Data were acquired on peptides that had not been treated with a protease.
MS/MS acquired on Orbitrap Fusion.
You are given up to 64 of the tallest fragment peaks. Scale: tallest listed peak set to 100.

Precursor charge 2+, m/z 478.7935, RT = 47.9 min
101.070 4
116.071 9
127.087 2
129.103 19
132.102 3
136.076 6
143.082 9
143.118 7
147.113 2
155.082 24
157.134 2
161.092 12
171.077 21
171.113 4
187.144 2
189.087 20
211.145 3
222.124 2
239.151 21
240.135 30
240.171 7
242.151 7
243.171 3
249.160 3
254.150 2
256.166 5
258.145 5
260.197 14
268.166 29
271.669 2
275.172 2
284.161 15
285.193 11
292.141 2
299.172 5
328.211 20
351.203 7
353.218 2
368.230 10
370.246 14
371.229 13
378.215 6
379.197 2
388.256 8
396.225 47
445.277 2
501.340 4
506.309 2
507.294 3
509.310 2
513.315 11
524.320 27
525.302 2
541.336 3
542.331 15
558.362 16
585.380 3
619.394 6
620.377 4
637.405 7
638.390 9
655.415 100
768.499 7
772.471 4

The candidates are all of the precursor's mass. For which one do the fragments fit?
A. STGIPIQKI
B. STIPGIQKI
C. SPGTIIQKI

B, i.e. STIPGIQKI. Looking at matched b and y ions, we get 6 for A, 9 for B and 4 for C.

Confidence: high
What each peak is:
- y6, 655.415
- internal-PGIQ, 396.225
- internal-IPG, 268.166
- internal-PGIQK, 524.320
- internal-PG, 155.082
- b2-H2O, 171.077
- b2, 189.087
- y6++, 328.211
- y5, 558.362
- b3-H2O, 284.161
- y3-H2O, 370.246
- y2, 260.197
- y3-NH3, 371.229
- a2, 161.092
- y6-NH3, 638.390
- y3, 388.256
- internal-IQ, 242.151
- y7, 768.499
- internal-GI-CO, 143.118
- internal-GIQ, 299.172
- y4, 501.340
- internal-GI, 171.113
- immonium Q, 101.070
- y5-NH3, 541.336
- y1, 132.102
- y2-NH3, 243.171
- internal-IP, 211.145
- internal-PG-CO, 127.087